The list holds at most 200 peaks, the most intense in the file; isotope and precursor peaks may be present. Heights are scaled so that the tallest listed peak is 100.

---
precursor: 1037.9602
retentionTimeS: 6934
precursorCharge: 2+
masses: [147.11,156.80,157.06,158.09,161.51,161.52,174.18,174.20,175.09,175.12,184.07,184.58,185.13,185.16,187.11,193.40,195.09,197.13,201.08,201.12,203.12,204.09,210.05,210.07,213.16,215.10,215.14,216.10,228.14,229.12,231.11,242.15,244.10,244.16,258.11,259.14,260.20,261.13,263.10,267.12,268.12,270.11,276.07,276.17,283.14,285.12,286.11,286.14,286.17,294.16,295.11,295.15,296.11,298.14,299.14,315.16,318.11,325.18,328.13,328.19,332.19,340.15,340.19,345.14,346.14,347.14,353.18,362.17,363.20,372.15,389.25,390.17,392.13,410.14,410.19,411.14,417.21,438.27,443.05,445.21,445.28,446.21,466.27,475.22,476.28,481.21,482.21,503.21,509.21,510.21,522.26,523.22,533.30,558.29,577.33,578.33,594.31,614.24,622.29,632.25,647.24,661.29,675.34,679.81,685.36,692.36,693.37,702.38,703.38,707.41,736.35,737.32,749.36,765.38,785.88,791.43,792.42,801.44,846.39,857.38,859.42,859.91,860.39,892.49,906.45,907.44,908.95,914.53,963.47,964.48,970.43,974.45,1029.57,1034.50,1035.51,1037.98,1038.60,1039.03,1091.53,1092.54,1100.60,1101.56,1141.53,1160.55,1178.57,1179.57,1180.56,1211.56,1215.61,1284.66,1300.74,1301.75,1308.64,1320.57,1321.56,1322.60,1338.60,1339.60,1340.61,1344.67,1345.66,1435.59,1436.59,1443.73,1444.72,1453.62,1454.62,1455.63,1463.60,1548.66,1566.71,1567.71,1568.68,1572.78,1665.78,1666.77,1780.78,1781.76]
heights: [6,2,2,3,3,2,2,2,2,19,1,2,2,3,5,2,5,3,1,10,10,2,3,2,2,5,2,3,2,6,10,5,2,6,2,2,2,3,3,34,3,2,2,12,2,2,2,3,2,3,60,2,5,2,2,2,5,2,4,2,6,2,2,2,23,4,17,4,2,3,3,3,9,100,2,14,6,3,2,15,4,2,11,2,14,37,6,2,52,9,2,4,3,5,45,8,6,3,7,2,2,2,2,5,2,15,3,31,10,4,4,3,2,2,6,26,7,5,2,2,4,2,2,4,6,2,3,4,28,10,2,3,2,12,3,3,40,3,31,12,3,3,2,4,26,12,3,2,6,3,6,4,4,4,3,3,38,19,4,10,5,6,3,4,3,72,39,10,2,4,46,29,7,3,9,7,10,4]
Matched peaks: {"158.09": "y1-NH3", "175.12": "y1", "185.16": "int VI-CO", "187.11": "int DV-CO", "197.13": "int IT-H2O", "201.12": "int SI", "213.16": "int VI", "215.10": "int DV", "215.14": "int IT", "216.10": "int SGA", "229.12": "int ID", "231.11": "b2-CH4SO", "259.14": "y2-NH3", "263.10": "int FD", "267.12": "a2", "268.12": "a2 isotope", "276.07": "int DC(cam)", "276.17": "y2", "295.11": "b2", "296.11": "b2 isotope", "328.19": "int DVI", "346.14": "b3-CH4SO", "347.14": "b3-CH4SO isotope", "362.17": "int FDV", "389.25": "y3", "392.13": "b3-H2O", "410.14": "b3", "411.14": "b3 isotope", "445.21": "b4-CH4SO", "446.21": "b4-CH4SO isotope", "476.28": "y4", "481.21": "a4", "482.21": "a4 isotope", "509.21": "b4", "510.21": "b4 isotope", "558.29": "b5-CH4SO", "577.33": "y5", "578.33": "y5 isotope", "622.29": "b5", "661.29": "y13-NH3^2+", "692.36": "y6", "693.37": "y6 isotope", "737.32": "b6", "791.43": "y7", "792.42": "y7 isotope", "906.45": "y8", "963.47": "y9", "964.48": "y9 isotope", "1034.50": "y10", "1035.51": "y10 isotope", "1091.53": "y11", "1092.54": "y11 isotope", "1160.55": "y12-H2O", "1178.57": "y12", "1179.57": "y12 isotope", "1338.60": "y13", "1339.60": "y13 isotope", "1340.61": "y13 2nd isotope", "1453.62": "y14", "1454.62": "y14 isotope", "1455.63": "y14 2nd isotope", "1566.71": "y15", "1567.71": "y15 isotope", "1665.78": "y16"}
Hits:
  M(ox)FDVIDC(cam)SGAGDVDTSITR 99%
Formula: C84H135N23O34S2; Precursor mass error: +3.6 ppm; Matched intensity: 69%; Bonds covered: 17 of 18; Organism: Caenorhabditis elegans; Residues whose order the peaks leave open: M1-F2

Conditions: Organisms in this study: Caenorhabditis elegans and Homo sapiens. Digestion was done with trypsin. Note that the data were acquired on Q Exactive HF with HCD fragmentation.